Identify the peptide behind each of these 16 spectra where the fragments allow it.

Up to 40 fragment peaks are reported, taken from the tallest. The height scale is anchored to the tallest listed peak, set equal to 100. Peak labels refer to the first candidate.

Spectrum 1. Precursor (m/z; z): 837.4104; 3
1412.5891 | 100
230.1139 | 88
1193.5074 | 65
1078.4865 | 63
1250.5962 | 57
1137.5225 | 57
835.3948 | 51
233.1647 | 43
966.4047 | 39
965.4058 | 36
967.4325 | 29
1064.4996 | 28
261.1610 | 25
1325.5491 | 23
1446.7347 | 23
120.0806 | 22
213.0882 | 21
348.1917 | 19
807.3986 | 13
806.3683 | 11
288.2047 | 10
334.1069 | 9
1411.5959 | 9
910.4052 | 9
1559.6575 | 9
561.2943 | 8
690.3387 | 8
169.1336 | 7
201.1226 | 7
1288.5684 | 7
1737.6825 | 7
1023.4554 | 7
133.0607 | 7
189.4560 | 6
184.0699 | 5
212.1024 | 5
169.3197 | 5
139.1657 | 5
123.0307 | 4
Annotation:
| m/z | ion |
|---|---|
| 133.06 | y1 +N |
| 230.11 | y2 +P |
| 967.43 | y10 |
| 1064.50 | y11 +P |
| 910.41 | b8 |
| 1023.46 | b9 +L |
| 1137.52 | b10 +N |
| 1250.60 | b11 +I |
| 1446.73 | b13 +PV |
| 212.10 | y2-H2O |
| 213.09 | y2-NH3 |
| 201.12 | a2 |
Interpretation: DLSDVHQDLNIPVPPPASAANEPN
P(correct): 0.90
Share of listed intensity explained: 36% | Protein match: Proteasome activator complex subunit 3 isoform X1 (LOC113498463, A0A7E5W0X8)

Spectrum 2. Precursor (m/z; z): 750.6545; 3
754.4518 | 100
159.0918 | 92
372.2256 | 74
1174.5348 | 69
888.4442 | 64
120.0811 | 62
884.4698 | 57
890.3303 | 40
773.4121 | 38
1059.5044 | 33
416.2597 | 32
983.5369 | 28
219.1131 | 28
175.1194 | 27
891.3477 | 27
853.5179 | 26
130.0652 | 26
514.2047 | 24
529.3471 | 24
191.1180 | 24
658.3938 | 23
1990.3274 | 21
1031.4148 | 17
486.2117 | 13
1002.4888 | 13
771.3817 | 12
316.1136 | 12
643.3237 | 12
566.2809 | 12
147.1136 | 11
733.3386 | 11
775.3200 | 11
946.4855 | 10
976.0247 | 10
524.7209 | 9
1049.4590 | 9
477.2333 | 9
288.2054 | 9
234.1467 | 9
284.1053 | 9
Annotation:
| m/z | ion |
|---|---|
| 175.12 | y1 +R |
| 288.21 | y2 +L |
| 416.26 | y3 +Q |
| 529.35 | y4 +I |
| 658.39 | y5 +E |
| 773.41 | y6 +D |
| 888.44 | y7 +D |
| 1002.49 | y8 +N |
| 1059.50 | y9 +G |
| 1174.53 | y10 +N(+0.98) |
| 514.20 | b4 |
| 775.32 | b6 +FN |
| 890.33 | b7 +D |
| 486.21 | a4 |
| 120.08 | imm F |
| 159.09 | imm W |
Interpretation: FNDHFNDWN(+0.98)GNDDEIQLR
P(correct): 0.90
Share of listed intensity explained: 51%

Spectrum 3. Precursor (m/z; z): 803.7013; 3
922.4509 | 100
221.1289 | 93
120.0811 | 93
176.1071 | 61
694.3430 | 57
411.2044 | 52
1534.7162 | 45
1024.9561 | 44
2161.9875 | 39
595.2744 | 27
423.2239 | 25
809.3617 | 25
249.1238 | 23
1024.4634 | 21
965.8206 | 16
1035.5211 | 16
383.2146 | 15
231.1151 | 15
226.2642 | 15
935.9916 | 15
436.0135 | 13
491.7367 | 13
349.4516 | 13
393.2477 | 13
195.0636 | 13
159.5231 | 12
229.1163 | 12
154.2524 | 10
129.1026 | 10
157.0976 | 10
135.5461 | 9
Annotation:
| m/z | ion |
|---|---|
| 423.22 | y3 +FEK |
| 595.27 | y5 +GN(+0.98) |
| 694.34 | y6 +V |
| 809.36 | y7 +D |
| 922.45 | y8 +L |
| 1035.52 | y9 +I |
| 1534.72 | y14 |
| 1024.46 | y18 2+ |
| 249.12 | b2 +FT |
| 129.10 | y1-H2O |
| 231.12 | b2-H2O |
| 221.13 | a2 |
| 157.10 | internal VG |
| 229.12 | internal ID |
| 120.08 | imm F |
| 1024.96 | y18 2+ isotope |
Interpretation: FTIDC(+57.02)THPAEDSILDVGN(+0.98)FEK
P(correct): 0.90
Share of listed intensity explained: 67% | Protein match: Large ribosomal subunit protein eL22 (LOC113495020, A0A7E5VM49)

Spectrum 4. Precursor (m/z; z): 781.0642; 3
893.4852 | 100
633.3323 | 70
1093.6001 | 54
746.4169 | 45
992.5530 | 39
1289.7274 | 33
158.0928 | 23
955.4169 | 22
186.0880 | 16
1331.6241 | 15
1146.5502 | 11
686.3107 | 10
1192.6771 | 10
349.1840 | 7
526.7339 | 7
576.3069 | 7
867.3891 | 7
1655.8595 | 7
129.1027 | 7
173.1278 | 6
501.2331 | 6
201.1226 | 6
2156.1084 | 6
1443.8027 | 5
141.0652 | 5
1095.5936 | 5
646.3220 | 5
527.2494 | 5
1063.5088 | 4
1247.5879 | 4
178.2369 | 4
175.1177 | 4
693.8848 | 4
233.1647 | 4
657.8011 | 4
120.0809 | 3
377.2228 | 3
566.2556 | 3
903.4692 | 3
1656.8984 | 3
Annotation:
| m/z | ion |
|---|---|
| 175.12 | y1 +R |
| 349.18 | y3 +SS |
| 576.31 | y5 +NI |
| 633.33 | y6 +G |
| 746.42 | y7 +I |
| 893.49 | y8 +F |
| 992.55 | y9 +V |
| 1093.60 | y10 +T |
| 1192.68 | y11 +V |
| 1289.73 | y12 +P |
| 693.88 | y13 2+ +P |
| 1443.80 | y14 +G |
| 1655.86 | y16 +PD |
| 2156.11 | y21 |
| 186.09 | b2 +NA |
| 686.31 | b7 |
| 955.42 | b10 +PDG |
| 526.73 | b11 2+ +P |
| 566.26 | b12-H2O 2+ |
| 1331.62 | b14-H2O |
| 158.09 | a2 |
| 173.13 | internal VT-CO |
| 201.12 | internal VT |
| 120.08 | imm F |
Interpretation: NAN(+0.98)GAKEPDGPPVTVFIGNISSR
P(correct): 0.95
Share of listed intensity explained: 86% | Protein match: RNA-binding protein 25 (LOC113506776, A0A7E5WX46)

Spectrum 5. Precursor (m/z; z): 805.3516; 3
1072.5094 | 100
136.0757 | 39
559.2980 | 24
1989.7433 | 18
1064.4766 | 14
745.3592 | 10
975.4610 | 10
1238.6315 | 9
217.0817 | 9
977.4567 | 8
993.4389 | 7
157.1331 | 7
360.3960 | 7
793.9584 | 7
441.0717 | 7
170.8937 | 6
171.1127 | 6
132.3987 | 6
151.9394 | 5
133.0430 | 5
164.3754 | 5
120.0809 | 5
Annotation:
| m/z | ion |
|---|---|
| 559.30 | y4 |
| 745.36 | y6 +AD |
| 975.46 | y8 +TE |
| 1072.51 | y9 +P |
| 217.08 | b2 +DT |
| 171.11 | internal VA |
| 133.04 | imm C(cam) |
| 136.08 | imm Y |
Interpretation: DTSC(+57.02)PSIC(+57.02)VASYPTEADTPWR as its M+1 isotope
P(correct): 0.90
Share of listed intensity explained: 65% | Protein match: Valine--tRNA ligase (LOC113491923, A0A7E5V9I1)

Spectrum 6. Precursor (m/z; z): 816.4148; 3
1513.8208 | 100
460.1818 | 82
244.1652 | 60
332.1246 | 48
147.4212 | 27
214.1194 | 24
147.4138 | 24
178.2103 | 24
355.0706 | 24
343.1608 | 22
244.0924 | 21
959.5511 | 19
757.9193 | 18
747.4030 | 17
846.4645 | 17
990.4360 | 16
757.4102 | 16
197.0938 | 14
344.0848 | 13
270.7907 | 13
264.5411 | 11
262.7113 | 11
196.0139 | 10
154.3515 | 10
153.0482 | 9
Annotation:
| m/z | ion |
|---|---|
| 747.40 | y6 |
| 846.46 | y7 +V |
| 959.55 | y8 +L |
| 1513.82 | y13 |
| 757.41 | y13 2+ |
| 214.12 | b2 +VN |
| 343.16 | b3 +E |
| 197.09 | b2-NH3 |
Interpretation: VNELN(+0.98)SEFPTQEVLVNTEQKK
P(correct): 0.90
Share of listed intensity explained: 35% | Protein match: RNA helicase (LOC113494093, A0A7E5VI89)

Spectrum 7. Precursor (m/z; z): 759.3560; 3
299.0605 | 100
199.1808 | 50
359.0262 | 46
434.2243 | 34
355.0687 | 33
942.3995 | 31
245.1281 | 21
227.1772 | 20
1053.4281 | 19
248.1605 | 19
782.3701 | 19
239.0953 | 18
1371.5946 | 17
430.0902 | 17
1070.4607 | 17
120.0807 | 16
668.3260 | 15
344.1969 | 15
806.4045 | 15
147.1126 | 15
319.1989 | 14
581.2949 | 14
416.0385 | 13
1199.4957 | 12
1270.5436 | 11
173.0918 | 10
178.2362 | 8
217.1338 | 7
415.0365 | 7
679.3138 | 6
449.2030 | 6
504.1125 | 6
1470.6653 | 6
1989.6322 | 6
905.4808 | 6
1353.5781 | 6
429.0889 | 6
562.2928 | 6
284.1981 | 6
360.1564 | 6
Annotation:
| m/z | ion |
|---|---|
| 147.11 | y1 +K |
| 248.16 | y2 +T |
| 319.20 | y3 +A |
| 434.22 | y4 +N(+0.98) |
| 581.29 | y5 +F |
| 668.33 | y6 +S |
| 782.37 | y7 +N |
| 942.40 | y8 +C(+57.02) |
| 1070.46 | y9 +Q |
| 1199.50 | y10 +E |
| 1270.54 | y11 +A |
| 1371.59 | y12 +T |
| 1470.67 | y13 +V |
| 227.18 | b2 +II |
| 284.20 | b3 +G |
| 562.29 | b5 +YD |
| 806.40 | b7 +PF |
| 905.48 | b8 +V |
| 1053.43 | y9-NH3 |
| 1353.58 | y12-H2O |
| 199.18 | a2 |
| 173.09 | internal TA |
| 217.13 | internal PF-CO |
| 245.13 | internal PF |
| 344.20 | internal PFV |
| 360.16 | internal DPF |
| 449.20 | internal IGYD |
| 120.08 | imm F |
Interpretation: IIGYDPFVTAEQC(+57.02)NSFN(+0.98)ATK
P(correct): 0.99
Share of listed intensity explained: 62% | Protein match: D-3-phosphoglycerate dehydrogenase (LOC113496177, A0A7E5VS83)

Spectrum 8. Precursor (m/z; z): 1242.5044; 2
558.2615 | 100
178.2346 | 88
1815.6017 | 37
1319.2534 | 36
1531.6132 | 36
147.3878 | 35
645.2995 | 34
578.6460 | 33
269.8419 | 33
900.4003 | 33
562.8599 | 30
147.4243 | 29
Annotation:
| m/z | ion |
|---|---|
| 558.26 | y5 |
| 645.30 | y6 +S |
| 1531.61 | y13 |
Interpretation: NEGYM(+15.99)ELVDNDYDTYSPGNDR as its M+1 isotope
P(correct): 0.60

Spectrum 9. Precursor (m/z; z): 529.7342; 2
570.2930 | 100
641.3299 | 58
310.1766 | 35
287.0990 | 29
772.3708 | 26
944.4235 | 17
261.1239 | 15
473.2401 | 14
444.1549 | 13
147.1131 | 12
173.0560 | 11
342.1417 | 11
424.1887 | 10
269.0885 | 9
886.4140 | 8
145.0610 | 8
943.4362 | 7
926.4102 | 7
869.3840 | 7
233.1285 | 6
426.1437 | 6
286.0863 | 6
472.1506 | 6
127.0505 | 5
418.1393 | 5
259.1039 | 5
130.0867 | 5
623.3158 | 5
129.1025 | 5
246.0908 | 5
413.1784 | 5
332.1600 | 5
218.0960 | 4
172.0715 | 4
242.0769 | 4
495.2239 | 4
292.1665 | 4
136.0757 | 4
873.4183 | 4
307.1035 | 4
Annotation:
| m/z | ion |
|---|---|
| 147.11 | y1 +K |
| 310.18 | y2 +Y |
| 473.24 | y3 +Y |
| 570.29 | y4 +P |
| 641.33 | y5 +A |
| 772.37 | y6 +M |
| 886.41 | y7 +N |
| 943.44 | y8 +G |
| 173.06 | b2 +N(+0.98)G |
| 287.10 | b3 +N |
| 418.14 | b4 +M |
| 129.10 | y1-H2O |
| 130.09 | y1-NH3 |
| 292.17 | y2-H2O |
| 869.38 | y7-NH3 |
| 926.41 | y8-NH3 |
| 269.09 | b3-H2O |
| 472.15 | b5-NH3 |
| 145.06 | a2 |
| 259.10 | a3 |
| 172.07 | internal GN |
| 218.10 | internal NM-CO |
| 233.13 | internal PY-CO |
| 246.09 | internal NM |
| 261.12 | internal PY |
| 332.16 | internal APY |
| 424.19 | internal PYY |
| 495.22 | internal APYY |
| 136.08 | imm Y |
Interpretation: N(+0.98)GNMAPYYK
P(correct): 0.95
Share of listed intensity explained: 84% | Protein match: 26S proteasome non-ATPase regulatory subunit 6 (LOC113493521, A0A7E5VGH0)

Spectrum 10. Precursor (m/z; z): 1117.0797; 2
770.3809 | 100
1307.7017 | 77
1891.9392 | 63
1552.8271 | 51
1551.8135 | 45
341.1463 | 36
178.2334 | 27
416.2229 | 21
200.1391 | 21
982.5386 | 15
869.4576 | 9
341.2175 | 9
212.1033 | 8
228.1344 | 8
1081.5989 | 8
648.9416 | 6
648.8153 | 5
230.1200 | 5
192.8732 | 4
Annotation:
| m/z | ion |
|---|---|
| 416.22 | y4 |
| 770.38 | y7 +PQE |
| 869.46 | y8 +V |
| 982.54 | y9 +L |
| 1081.60 | y10 +V |
| 1307.70 | y12 +PE |
| 1551.81 | y14 +PF |
| 228.13 | b2 +NL |
| 341.22 | b3 +L |
| 200.14 | a2 |
| 1552.83 | y14 isotope |
Interpretation: NLLPN(+0.98)EPFPEVLVPQEPSGR
P(correct): 0.70
Alternative assignments: NLLPNEPFPEVLVPQEPSGR as its M+1 isotope [0.15]
Deamidation and a 13C precursor both add about 1 Da.

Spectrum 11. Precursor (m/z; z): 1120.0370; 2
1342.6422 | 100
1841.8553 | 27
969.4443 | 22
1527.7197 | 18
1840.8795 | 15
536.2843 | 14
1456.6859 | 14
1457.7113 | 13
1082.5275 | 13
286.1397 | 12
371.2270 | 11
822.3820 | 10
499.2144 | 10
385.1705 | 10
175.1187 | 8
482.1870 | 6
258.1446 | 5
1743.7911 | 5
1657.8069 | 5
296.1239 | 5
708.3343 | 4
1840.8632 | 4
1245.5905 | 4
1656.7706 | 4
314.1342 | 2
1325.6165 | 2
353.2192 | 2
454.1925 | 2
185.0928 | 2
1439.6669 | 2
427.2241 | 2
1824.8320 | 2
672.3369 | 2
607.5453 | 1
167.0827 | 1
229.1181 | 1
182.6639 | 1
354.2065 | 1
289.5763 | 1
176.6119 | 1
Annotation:
| m/z | ion |
|---|---|
| 175.12 | y1 +R |
| 536.28 | y4 +FVD |
| 708.33 | y6 +GD |
| 822.38 | y7 +N |
| 969.44 | y8 +F |
| 1082.53 | y9 +L |
| 1245.59 | y10 +Y |
| 1342.64 | y11 +P |
| 1456.69 | y12 +N |
| 1527.72 | y13 +A |
| 1656.77 | y14 +E |
| 1743.79 | y15 +S |
| 1840.86 | y16 +P |
| 229.12 | b2 +LN(+0.98) |
| 286.14 | b3 +G |
| 1325.62 | y11-NH3 |
| 1439.67 | y12-NH3 |
| 258.14 | a3 |
| 167.08 | internal PS-H2O |
| 185.09 | internal PS |
| 296.12 | internal PSE-H2O |
| 314.13 | internal PSE |
| 385.17 | internal PSEA |
| 499.21 | internal PSEAN |
Interpretation: LN(+0.98)GLPSEANPYLFNGDFVDR
P(correct): 0.90
Share of listed intensity explained: 75% | Protein match: protein-serine/threonine phosphatase (LOC113504717, A0A7E5WQA3)

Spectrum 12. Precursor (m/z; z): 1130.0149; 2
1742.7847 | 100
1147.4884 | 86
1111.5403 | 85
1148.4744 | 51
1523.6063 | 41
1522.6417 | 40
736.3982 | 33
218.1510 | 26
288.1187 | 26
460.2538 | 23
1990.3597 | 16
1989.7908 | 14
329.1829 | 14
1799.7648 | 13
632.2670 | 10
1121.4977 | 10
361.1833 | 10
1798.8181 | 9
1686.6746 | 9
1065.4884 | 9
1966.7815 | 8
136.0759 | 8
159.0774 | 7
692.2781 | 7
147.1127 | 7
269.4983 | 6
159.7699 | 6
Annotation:
| m/z | ion |
|---|---|
| 147.11 | y1 +K |
| 218.15 | y2 +A |
| 460.25 | y4 +NQ |
| 736.40 | y6 +YL |
| 1111.54 | y9 +PYD |
| 1742.78 | y15 |
| 159.08 | b2 +SA |
| 288.12 | b3 +E |
| 1147.49 | b11 |
| 1522.64 | b14 +PYD |
| 329.18 | y3-NH3 |
| 136.08 | imm Y |
Interpretation: SAELN(+0.98)GSDRTDPYDYLNQAK as its M+1 isotope
P(correct): 0.90
Share of listed intensity explained: 67% | Protein match: Uncharacterized protein LOC113501910 isoform X1 (LOC113501910, A0A7E5WED3)

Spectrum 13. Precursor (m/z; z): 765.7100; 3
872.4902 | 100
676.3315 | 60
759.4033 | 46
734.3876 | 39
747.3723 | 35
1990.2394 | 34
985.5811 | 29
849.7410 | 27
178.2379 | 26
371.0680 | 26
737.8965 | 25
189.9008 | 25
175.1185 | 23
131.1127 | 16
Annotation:
| m/z | ion |
|---|---|
| 175.12 | y1 +R |
| 676.33 | y6 |
| 747.37 | y7 +A |
| 759.40 | b7 |
| 872.49 | b8 +I |
| 985.58 | b9 +I |
Interpretation: KGDVVPYIIC(+57.02)EDGTANSATQR as its M+1 isotope
P(correct): 0.90
Share of listed intensity explained: 57%

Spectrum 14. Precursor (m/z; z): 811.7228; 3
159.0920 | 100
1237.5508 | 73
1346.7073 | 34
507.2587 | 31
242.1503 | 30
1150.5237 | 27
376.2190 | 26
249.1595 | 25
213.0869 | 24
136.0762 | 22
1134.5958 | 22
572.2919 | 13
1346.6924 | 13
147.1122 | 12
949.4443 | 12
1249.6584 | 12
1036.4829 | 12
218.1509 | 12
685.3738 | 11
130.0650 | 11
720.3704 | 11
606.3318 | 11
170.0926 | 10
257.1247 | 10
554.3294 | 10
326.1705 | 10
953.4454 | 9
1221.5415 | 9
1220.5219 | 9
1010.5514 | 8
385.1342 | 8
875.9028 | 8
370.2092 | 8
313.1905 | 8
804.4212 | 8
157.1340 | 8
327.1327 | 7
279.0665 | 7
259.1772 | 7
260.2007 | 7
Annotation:
| m/z | ion |
|---|---|
| 147.11 | y1 +K |
| 218.15 | y2 +A |
| 376.22 | y4 +GT |
| 507.26 | y5 +M |
| 606.33 | y6 +V |
| 720.37 | y7 +N |
| 949.44 | y9 +NN(+0.98) |
| 1036.48 | y10 +S |
| 1150.52 | y11 +N |
| 1237.55 | y12 +S |
| 242.15 | b3 +ALG |
| 313.19 | b4 +A |
| 554.33 | b6 +QI |
| 685.37 | b7 +M |
| 1010.55 | b10 +PDL |
| 1220.52 | y12-NH3 |
| 157.13 | a2 |
| 213.09 | internal PD |
| 257.12 | internal GAQ |
| 326.17 | internal PDL |
| 370.21 | internal LGAQ |
| 159.09 | imm W |
Interpretation: ALGAQIMPDLWSNSNN(+0.98)NVMGTAK
P(correct): 0.55
Alternative assignments: ALGAQIMPDLWSNSN(+0.98)NNVMGTAK [0.40]
The doubt is over which residue is modified.
Protein match: Uncharacterized protein LOC113505954 (LOC113505954, A0A7E5WWU7)

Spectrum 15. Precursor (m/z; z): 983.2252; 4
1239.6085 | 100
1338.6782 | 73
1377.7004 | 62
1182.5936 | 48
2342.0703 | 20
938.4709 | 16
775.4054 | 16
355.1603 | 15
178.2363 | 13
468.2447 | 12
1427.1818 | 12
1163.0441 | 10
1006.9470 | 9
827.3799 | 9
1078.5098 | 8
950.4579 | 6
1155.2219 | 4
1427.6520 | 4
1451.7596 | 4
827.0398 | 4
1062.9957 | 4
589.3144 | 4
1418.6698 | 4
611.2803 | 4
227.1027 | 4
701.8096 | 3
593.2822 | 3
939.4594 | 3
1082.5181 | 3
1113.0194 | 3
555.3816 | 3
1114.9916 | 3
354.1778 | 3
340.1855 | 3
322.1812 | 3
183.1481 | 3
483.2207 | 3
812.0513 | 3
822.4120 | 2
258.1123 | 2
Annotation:
| m/z | ion |
|---|---|
| 589.31 | y5 |
| 775.41 | y7 +SV |
| 938.47 | y8 +Y |
| 1182.59 | y10 +PF |
| 1239.61 | y11 +G |
| 1338.68 | y12 +V |
| 1451.76 | y13 +I |
| 340.19 | b3 +LPE |
| 468.24 | b4 +Q |
| 822.41 | b7 +PQQ(+0.98) |
| 950.46 | b8 +Q |
| 1078.51 | b9 +Q |
| 2342.07 | b21 |
| 827.04 | b22 3+ +H |
| 322.18 | b3-H2O |
| 183.15 | a2 |
| 227.10 | internal PE |
| 354.18 | internal QPQ |
| 355.16 | internal PEQ |
| 483.22 | internal EQPQ |
| 611.28 | internal PQQ(+0.98)QQ |
| 827.38 | b22 3+ isotope |
Interpretation: LPEQPQQ(+0.98)QQPGGQQQDHDTTVHIVGPFYSVQSAQR
P(correct): 0.35
Alternative assignments: LPEQPQ(+0.98)QQQPGGQQQDHDTTVHIVGPFYSVQSAQR [0.35]; LPEQPQQQ(+0.98)QPGGQQQDHDTTVHIVGPFYSVQSAQR [0.15]
The doubt is over which residue is modified.
Protein match: Insulin-like growth factor 2 mRNA-binding protein 1 isoform X1 (LOC113494044, A0A7E5VI30)

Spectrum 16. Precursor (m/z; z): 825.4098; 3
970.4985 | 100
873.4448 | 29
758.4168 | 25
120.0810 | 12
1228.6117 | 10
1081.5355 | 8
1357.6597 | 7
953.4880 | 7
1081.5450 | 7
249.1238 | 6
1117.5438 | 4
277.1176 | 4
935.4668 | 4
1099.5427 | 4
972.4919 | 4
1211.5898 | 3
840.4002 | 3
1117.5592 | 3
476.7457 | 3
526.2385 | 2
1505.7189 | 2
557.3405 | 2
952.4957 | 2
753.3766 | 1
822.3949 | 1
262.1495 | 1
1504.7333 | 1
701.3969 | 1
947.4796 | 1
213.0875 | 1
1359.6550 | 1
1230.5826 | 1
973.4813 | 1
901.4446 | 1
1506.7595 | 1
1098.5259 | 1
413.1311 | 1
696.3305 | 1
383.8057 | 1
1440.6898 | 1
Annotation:
| m/z | ion |
|---|---|
| 262.15 | y2 +SR |
| 557.34 | y5 +PVV |
| 701.40 | y7 +GS |
| 758.42 | y8 +G |
| 873.44 | y9 +N(+0.98) |
| 970.50 | y10 +P |
| 1117.56 | y11 +F |
| 1099.54 | y22 2+ |
| 277.12 | b2 +FE |
| 1357.66 | b13 |
| 1504.73 | b14 +F |
| 952.50 | y10-H2O |
| 476.75 | y10-H2O 2+ |
| 1228.61 | y12-NH3 |
| 1211.59 | b12-H2O |
| 1098.53 | b22-NH3 2+ |
| 249.12 | a2 |
| 213.09 | internal PN(+0.98) |
| 526.24 | internal PGYAH |
| 120.08 | imm F |
Interpretation: FEPGYAHGLGSLQFPN(+0.98)GGSPVVSR
P(correct): 0.90
Share of listed intensity explained: 81%

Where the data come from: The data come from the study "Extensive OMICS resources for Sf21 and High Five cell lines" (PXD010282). The study's record names Spodoptera frugiperda and Trichoplusia ni. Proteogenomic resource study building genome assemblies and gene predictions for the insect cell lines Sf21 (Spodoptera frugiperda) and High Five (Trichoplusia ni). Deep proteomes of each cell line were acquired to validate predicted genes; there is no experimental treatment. The proteins had been digested by trypsin. Multiply charged fragments may be listed at their singly charged m/z, since the data were charge-deconvoluted.